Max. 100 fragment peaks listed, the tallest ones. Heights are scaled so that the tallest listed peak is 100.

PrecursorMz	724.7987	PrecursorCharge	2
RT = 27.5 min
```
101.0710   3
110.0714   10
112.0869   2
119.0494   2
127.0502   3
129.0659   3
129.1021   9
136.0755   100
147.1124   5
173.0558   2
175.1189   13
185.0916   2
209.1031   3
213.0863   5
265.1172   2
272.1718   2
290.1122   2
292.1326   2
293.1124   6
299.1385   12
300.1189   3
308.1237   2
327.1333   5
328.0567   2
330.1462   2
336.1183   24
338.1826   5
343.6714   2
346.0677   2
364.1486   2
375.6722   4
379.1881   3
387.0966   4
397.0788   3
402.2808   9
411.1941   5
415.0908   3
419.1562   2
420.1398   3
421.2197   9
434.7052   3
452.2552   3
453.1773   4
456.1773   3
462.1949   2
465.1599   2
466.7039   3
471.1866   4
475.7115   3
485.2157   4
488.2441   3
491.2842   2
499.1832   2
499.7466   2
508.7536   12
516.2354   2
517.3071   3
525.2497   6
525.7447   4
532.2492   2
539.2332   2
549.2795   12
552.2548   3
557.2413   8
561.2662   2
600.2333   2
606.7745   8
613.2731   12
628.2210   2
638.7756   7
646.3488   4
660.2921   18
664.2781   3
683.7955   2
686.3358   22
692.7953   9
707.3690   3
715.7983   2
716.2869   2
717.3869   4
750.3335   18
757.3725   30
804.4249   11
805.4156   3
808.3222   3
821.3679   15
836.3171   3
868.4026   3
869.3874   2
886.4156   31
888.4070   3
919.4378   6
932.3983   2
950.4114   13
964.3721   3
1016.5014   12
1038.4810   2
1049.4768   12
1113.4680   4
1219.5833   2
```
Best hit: GDYYEAHQM[Oxidation]YR (confident, 99%)
Mods: oxidation on M9 | Formula: C63H85N17O21S | Precursor mass error: +0.1 ppm | Matched intensity: 69% | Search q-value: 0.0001 | Protein: Golgi to ER traffic protein 4 homolog (GET4, Q7L5D6) | Protein positions: 37-47
Peak assignments:
m/z 101.07: Q immonium
m/z 110.07: H immonium
m/z 112.09: R-NH3 immonium
m/z 136.08: Y immonium
m/z 173.06: b2
m/z 175.12: y1
m/z 209.10: AH internal
m/z 265.12: YE-CO internal
m/z 293.11: YE internal
m/z 299.14: YY-CO internal
m/z 308.12: a3
m/z 327.13: YY internal
m/z 336.12: b3
m/z 338.18: y2
m/z 343.67: y5-CH4SO 2+
m/z 364.15: YEA internal
m/z 375.67: y5 2+
m/z 379.19: y6-CH4SO 2+
m/z 411.19: y6 2+
m/z 421.22: y3-CH4SO
m/z 456.18: YYE internal
m/z 466.70: y7-H2O 2+
m/z 471.19: a4
m/z 475.71: y7 2+
m/z 485.22: y3
m/z 499.18: b4
m/z 549.28: y4-CH4SO
m/z 557.24: y8 2+
m/z 606.77: y9-CH4SO 2+
m/z 613.27: y4
m/z 628.22: b5
m/z 638.78: y9 2+
m/z 686.34: y5-CH4SO
m/z 692.80: p-CH4SO 2+
m/z 715.80: p-H2O 2+
m/z 716.29: p-NH3 2+
m/z 750.33: y5
m/z 757.37: y6-CH4SO
m/z 808.32: a7
m/z 821.37: y6
m/z 836.32: b7
m/z 886.42: y7-CH4SO
m/z 932.40: y7-H2O
m/z 950.41: y7
m/z 964.37: b8
m/z 1049.48: y8-CH4SO
m/z 1113.47: y8

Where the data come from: Sample organism: Homo sapiens. Cleavage enzyme: trypsin. The mass spectrometer used was Q Exactive Plus, with HCD as the fragmentation method.